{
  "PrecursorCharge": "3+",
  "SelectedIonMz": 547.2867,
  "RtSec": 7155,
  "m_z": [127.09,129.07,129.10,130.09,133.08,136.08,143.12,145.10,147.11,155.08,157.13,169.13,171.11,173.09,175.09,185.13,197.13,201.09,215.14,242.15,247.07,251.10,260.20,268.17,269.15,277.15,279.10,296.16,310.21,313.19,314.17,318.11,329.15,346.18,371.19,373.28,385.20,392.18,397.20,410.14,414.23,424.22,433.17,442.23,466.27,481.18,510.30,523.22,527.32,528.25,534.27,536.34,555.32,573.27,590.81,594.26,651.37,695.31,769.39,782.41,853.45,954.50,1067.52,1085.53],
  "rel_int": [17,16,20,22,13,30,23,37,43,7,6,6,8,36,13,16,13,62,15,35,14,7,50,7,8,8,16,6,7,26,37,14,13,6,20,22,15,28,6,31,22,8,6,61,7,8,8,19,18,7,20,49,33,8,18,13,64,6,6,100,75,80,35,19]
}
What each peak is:
* 147.11 = y1
* 260.20 = y2
* 373.28 = y3
* 536.34 = y4
* 651.37 = y5
* 782.41 = y6
* 853.45 = y7
* 954.50 = y8
* 1085.53 = y9
* 129.07 = b2
* 242.15 = b3
* 313.19 = b4
* 442.23 = b5
* 555.32 = b6
* 129.10 = y1-H2O
* 130.09 = y1-NH3
* 1067.52 = y9-H2O
* 534.27 = y9-H2O²⁺
* 590.81 = y10-H2O²⁺
* 424.22 = b5-H2O
* 769.39 = b8-H2O
* 414.23 = a5
* 527.32 = a6
* 143.12 = int(GI-CO)
* 145.10 = int(TA-CO)
* 155.08 = int(TA-H2O)
* 157.13 = int(IA-CO)
* 171.11 = int(GI)
* 173.09 = int(TA)
* 185.13 = int(IA)
* 201.09 = int(AE)
* 247.07 = int(MD)
* 251.10 = int(DY-CO)
* 277.15 = int(YL)
* 279.10 = int(DY)
* 296.16 = int(IAE-H2O)
* 314.17 = int(IAE)
* 318.11 = int(AMD)
* 346.18 = int(IMT)
* 371.19 = int(GIAE)
* 392.18 = int(DYL)
* 410.14 = int(MDY)
* 481.18 = int(AMDY)
* 523.22 = int(MDYL)
* 136.08 = immonium Y
Matches:
1. AGIAEIMTAMDYLIK - almost certain, 99%
PTMs: none | Chemical formula: C73H122N16O22S2 | Calculated monoisotopic mass: 1638.8361 Da | Precursor error: +1.3 ppm | Backbone bonds with an ion: 13 of 14 | From protein: Peptidase T (pepT, P55179)

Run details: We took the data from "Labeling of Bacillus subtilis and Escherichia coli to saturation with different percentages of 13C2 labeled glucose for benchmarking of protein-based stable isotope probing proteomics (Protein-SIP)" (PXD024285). Organisms in this study: Escherichia coli and Bacillus subtilis subsp. subtilis 6051-HGW. Benchmark for protein-based stable isotope probing: Escherichia coli and Bacillus subtilis pure cultures were grown to saturation labeling with glucose in which 0 to 10% was replaced by single-carbon labeled 13C2 glucose (eight levels, triplicate cultures). Proteomes were measured to test algorithms estimating 13C content of peptides. Sample conditions: strain: ATCC 6051; material: cells; medium: Bacillus minimal medium with glucose; treatment: glucose-2-13C labeling; dose: 0% 13C2 glucose (natural abundance). The digest was prepared with trypsin. MS instrument: Q Exactive Plus | fragmentation: HCD.